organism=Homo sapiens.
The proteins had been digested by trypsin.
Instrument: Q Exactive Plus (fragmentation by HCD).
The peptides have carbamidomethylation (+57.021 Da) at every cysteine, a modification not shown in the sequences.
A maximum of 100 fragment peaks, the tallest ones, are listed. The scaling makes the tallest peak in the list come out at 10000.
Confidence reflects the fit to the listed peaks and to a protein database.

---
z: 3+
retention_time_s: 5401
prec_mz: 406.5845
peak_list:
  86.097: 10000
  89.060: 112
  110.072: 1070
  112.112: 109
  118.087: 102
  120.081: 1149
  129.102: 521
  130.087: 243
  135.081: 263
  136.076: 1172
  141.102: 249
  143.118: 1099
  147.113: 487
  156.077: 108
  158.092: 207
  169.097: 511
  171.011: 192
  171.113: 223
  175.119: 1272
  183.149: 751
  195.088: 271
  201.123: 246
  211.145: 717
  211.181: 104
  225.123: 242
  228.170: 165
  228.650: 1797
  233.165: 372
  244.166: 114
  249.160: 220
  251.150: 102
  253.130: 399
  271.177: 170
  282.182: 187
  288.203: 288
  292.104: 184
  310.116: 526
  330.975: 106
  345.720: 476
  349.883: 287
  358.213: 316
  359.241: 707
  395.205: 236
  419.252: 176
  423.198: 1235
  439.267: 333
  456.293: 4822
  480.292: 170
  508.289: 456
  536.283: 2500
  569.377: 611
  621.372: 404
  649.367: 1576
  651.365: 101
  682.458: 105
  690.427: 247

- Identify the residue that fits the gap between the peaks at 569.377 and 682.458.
  The residue mass of leucine or isoleucine (L/I) is 113.084, which matches the gap of 113.081.

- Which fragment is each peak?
  175.119 [y1], 288.203 [y2], 359.241 [y3], 456.293 [y4], 228.650 [y4^2+], 569.377 [y5], 682.458 [y6], 195.088 [b2], 310.116 [b3], 423.198 [b4], 536.283 [b5], 649.367 [b6], 158.092 [y1-NH3], 271.177 [y2-NH3], 439.267 [y4-NH3], 292.104 [b3-H2O], 395.205 [a4], 508.289 [a5], 621.372 [a6], 141.102 [internal-PA-CO], 169.097 [internal-PA], 183.149 [internal-LP-CO], 211.145 [internal-LP], 282.182 [internal-LPA], 86.097 [Imm-L/I], 110.072 [Imm-H]

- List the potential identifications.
  HGDLLLLPALR
Est. probability: 99%